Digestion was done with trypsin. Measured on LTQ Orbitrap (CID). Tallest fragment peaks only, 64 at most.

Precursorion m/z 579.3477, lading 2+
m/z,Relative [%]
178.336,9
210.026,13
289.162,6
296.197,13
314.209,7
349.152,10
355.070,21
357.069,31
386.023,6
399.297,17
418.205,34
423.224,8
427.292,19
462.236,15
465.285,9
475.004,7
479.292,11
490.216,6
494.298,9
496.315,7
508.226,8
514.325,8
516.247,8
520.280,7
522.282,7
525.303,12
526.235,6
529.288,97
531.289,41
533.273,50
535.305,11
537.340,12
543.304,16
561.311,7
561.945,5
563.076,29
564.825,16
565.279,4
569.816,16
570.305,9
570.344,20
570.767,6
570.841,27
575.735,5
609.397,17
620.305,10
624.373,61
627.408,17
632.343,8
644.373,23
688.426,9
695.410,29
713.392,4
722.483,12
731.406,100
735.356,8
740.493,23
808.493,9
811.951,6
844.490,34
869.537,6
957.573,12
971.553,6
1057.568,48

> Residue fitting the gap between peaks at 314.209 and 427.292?
Here the gap is 113.083, a match for leucine or isoleucine (L/I) with its residue mass of 113.084.

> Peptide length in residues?
Peptide length = 10 residues.

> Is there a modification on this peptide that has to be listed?
No, none to report.

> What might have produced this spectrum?
LSLISLLENR
Confidence: 99%
Lower-ranked matches: none

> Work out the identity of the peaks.
y2 = 289.162 | b3-H2O = 296.197 | b3 = 314.209 | a4 = 399.297 | y3 = 418.205 | b4 = 427.292 | y8²⁺ = 479.292 | b5-H2O = 496.315 | b5 = 514.325 | y4 = 531.289 | precursor-H2O²⁺ = 570.344 | precursor-NH3²⁺ = 570.841 | b6-H2O = 609.397 | b6 = 627.408 | y5 = 644.373 | y6-H2O = 713.392 | b7-H2O = 722.483 | y6 = 731.406 | b7 = 740.493 | y7 = 844.490 | b8 = 869.537 | y8 = 957.573

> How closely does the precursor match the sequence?
m/z (calc) = 579.3481; error = -0.6 ppm.

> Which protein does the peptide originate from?
Hydroxymethylglutaryl-CoA synthase (mvaS, A0A380DX60), residues 283 to 292; the same sequence is also encoded elsewhere (other genes: 1).